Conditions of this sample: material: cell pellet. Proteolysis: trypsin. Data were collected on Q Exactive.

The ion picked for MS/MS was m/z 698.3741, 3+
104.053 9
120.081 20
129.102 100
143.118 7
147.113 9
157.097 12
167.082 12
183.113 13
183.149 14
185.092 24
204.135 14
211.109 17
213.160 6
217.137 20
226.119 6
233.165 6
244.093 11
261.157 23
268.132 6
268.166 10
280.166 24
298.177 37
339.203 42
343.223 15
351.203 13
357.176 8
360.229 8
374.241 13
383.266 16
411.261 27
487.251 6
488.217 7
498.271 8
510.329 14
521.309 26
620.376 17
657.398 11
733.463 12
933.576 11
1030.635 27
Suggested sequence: MIDAGIPIGLGTDDLLFFGK
ID confidence: highly likely, 90%
Not ruled out: none in contention
Mods: none
Molecular formula: C97H153N21O28S
Error: +4.3 ppm
Matched intensity: 29%
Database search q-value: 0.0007
Source protein: Adenosine deaminase domain-containing protein (HMPREF9195_00683, A0AA87NSR2)
Residues: 253-272
Order not shown by the fragments: M1-G5, I6-L16
Ion assignments: [(104.053, "imm. M"), (120.081, "imm. F"), (129.102, "y1-H2O"), (147.113, "y1"), (204.135, "y2"), (217.137, "a2"), (351.203, "y3"), (488.217, "b5"), (498.271, "y4")]